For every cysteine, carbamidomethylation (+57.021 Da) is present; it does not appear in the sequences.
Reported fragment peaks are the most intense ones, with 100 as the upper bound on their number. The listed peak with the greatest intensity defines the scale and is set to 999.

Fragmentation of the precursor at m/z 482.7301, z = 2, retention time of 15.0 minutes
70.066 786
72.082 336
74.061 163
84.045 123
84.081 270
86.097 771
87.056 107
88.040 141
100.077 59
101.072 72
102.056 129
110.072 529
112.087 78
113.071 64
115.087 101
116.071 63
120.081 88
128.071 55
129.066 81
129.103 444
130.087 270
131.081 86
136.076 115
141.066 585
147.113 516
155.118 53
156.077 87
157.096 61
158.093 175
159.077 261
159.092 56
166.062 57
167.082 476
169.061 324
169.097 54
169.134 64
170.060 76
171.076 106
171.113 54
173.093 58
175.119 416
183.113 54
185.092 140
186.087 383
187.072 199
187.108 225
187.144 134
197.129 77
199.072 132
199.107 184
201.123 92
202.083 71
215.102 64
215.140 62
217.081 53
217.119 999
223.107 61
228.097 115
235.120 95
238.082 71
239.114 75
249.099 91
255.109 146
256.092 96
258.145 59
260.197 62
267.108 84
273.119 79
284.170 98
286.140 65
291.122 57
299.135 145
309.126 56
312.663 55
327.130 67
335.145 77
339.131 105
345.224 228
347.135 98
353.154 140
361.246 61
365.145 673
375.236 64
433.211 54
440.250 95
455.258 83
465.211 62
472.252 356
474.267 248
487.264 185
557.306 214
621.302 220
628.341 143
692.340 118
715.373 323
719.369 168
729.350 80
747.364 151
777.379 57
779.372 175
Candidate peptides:
#1 ANSAM[+15.9949]EGIR [99%]
Molecular formula: C37H65N13O15S
Calculated monoisotopic mass: 963.4444 Da
Matched intensity: 27%
Bond coverage: 6 of 8
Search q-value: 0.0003
Observed mass: 963.446 Da
Order taken from the database: A1-N2, G7-I8
What each peak is: y1 (175.119); y3 (345.224); y4 (474.267); y5 (621.302); y6 (692.340); y7 (779.372); b2 (186.087); b3 (273.119); y5-CH4SO (557.306); y6-CH4SO (628.341); y7-CH4SO (715.373); b2-NH3 (169.061); b3-H2O (255.109); b3-NH3 (256.092); b4-NH3 (327.130); a2 (158.093); imm. E-H2O (84.045); imm. L/I (86.097); imm. N (87.056); imm. E (102.056); imm. R-NH3 (112.087)

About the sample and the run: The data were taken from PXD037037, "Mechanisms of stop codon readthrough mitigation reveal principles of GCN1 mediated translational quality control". Organisms in this study: Caenorhabditis elegans and Homo sapiens. Proteins were proteolysed with trypsin. Fragmentation: HCD; instrument: Q Exactive HF.